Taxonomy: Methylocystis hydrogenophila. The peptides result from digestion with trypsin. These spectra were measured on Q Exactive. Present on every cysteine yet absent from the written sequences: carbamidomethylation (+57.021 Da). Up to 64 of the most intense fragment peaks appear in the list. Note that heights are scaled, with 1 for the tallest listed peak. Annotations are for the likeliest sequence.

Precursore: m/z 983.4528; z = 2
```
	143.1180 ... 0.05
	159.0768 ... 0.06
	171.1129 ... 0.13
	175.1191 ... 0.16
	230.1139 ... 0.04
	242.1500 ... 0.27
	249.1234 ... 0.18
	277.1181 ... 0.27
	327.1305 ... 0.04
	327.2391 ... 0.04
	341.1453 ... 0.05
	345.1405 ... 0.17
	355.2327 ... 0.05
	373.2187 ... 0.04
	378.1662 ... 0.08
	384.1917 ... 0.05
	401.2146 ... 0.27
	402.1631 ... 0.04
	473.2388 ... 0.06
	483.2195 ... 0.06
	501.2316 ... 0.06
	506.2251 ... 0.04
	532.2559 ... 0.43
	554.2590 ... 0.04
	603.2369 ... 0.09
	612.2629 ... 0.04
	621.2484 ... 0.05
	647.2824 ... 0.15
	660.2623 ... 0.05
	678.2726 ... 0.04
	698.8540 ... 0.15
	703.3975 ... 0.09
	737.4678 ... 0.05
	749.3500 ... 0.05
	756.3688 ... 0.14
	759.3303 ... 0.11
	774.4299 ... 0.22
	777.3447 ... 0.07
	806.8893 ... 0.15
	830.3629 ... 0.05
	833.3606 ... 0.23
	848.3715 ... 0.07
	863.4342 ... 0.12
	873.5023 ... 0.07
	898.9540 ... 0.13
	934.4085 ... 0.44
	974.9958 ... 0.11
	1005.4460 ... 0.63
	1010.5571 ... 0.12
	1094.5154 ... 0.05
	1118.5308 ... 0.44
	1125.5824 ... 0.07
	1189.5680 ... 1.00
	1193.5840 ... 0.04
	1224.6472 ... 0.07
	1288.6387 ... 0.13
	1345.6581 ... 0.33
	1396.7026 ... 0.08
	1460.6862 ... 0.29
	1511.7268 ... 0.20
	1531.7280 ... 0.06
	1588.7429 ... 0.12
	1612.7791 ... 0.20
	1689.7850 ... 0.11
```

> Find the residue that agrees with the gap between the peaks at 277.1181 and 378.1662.
The gap amounts to 101.0481; the matching residue is threonine (T) at residue mass 101.0477.

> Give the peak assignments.
175.1191	y(1)
401.2146	y(3)
532.2559	y(4)
647.2824	y(5)
833.3606	y(6)
934.4085	y(7)
1005.4460	y(8)
1118.5308	y(9)
1189.5680	y(10)
1288.6387	y(11)
1345.6581	y(12)
1460.6862	y(13)
1531.7280	y(14)
1588.7429	y(15)
1689.7850	y(16)
277.1181	b(2)
378.1662	b(3)
506.2251	b(5)
621.2484	b(6)
678.2726	b(7)
777.3447	b(8)
848.3715	b(9)
384.1917	y(3)-NH3
603.2369	b(6)-H2O
660.2623	b(7)-H2O
759.3303	b(8)-H2O
830.3629	b(9)-H2O
249.1234	a(2)
749.3500	a(8)
143.1180	VA-CO internal
159.0768	TG internal
171.1129	VA internal
230.1139	TGA internal
345.1405	TGAD internal
355.2327	VALA internal

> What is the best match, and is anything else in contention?
FETGADGVALATWDMPER
Certainty: near certain, 99%
Other possibilities: none close

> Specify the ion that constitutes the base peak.
The ion y(10) gives the peak at m/z 1189.5680; it corresponds to the last 10 residues (ALATWDMPER), charge 1+.

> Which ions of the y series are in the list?
y1, y3, y4, y5, y6, y7, y8, y9, y10, y11, y12, y13, y14, y15 and y16.

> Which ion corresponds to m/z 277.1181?
At m/z 277.1181: b(2), corresponding to the first 2 residues (FE), charge 1+.

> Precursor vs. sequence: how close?
Theoretical m/z 983.4542; mass error -1.4 ppm.